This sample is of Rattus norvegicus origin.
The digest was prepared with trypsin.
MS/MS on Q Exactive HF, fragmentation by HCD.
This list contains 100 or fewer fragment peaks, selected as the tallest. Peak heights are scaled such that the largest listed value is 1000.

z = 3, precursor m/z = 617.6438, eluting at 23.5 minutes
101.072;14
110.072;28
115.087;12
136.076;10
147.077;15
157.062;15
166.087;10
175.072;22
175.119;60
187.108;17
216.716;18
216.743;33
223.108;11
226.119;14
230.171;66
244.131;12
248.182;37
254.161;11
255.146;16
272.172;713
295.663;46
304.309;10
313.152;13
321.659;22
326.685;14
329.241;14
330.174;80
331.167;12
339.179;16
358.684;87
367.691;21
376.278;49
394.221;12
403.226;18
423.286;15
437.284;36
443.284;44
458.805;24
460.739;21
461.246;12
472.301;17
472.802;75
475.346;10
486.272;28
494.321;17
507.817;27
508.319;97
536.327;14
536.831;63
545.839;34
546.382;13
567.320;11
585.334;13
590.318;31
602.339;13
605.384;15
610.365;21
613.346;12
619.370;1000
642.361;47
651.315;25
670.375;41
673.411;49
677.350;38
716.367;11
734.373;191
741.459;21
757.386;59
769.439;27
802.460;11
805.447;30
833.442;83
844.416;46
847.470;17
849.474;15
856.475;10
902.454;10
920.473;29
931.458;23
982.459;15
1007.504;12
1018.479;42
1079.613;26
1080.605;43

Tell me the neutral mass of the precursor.
It is 1849.910 Da, since (m/z − 1.00728) × 3 gives that value.

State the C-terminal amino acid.
R (arginine).

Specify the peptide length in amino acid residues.
Length: 16 residues.

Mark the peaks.
mz,ion
175.119,y1 +R
272.172,y2 +P
486.272,y4 +VD
585.334,y5 +V
642.361,y6 +G
757.386,y7 +N[Deamidated]
844.416,y8 +S
931.458,y9 +S
1018.479,y10 +S
329.241,b1 +[TMT6plex]-V
443.284,b2 +N
590.318,b3 +M[Oxidation]
677.350,b4 +S
734.373,b5 +G
833.442,b6 +V
920.473,b7 +S
1007.504,b8 +S
254.161,y2-18
255.146,y2-17
567.320,y5-18
670.375,b5-64
716.367,b5-18
769.439,b6-64
856.475,b7-64
902.454,b7-18
805.447,a6
226.119,SGV-18 internal
244.131,SGV internal
230.171,tag ion

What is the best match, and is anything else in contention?
[TMT6plex]-VNM[Oxidation]SGVSSSN[Deamidated]GVVDPR
Posterior probability: 99%

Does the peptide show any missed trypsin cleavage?
Zero missed sites.